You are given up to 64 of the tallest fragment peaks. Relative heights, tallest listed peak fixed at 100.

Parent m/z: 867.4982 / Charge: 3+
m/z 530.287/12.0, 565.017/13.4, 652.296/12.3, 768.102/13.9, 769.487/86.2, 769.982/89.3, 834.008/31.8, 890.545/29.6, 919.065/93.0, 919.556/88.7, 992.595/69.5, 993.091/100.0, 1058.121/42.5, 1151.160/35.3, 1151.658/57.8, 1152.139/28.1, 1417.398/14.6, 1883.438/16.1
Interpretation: VSIGEMFGLEPGSIVTGKLVAALRR
How sure: strong, 90%
Close rivals: none close
Chemical formula: C116H198N32O33S | Bonds covered: 7 of 24 | Protein: NAD(P)-dependent iron-only hydrogenase catalytic subunit (SAMN02745219_01250, A0A1M6EME0) | Neutral mass: 2599.473 Da | Order not shown by the fragments: V1-I3, G4-E5, P11-R25
Assigned peaks:
769.487,y15(2+)
834.008,y16(2+)
890.545,y17(2+)
919.065,y18(2+)
992.595,y19(2+)
1058.121,y20(2+)
1151.160,y22(2+)
769.982,y15(2+)+i
993.091,y19(2+)+i
1151.658,y22(2+)+i

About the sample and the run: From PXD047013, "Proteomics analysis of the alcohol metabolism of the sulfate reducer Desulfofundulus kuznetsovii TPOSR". Sample source (organism): Desulfofundulus sp. TPOSR. Conditions of this sample: strain: TPOSR (DSM 110707); genome: GCF_011393055.1; material: cells; treatment: methanol (20 mM) as electron donor; time: mid-exponential phase. Digestion of the proteins employed trypsin. The fragmentation method was HCD, and the measurements were made on Orbitrap Exploris 480.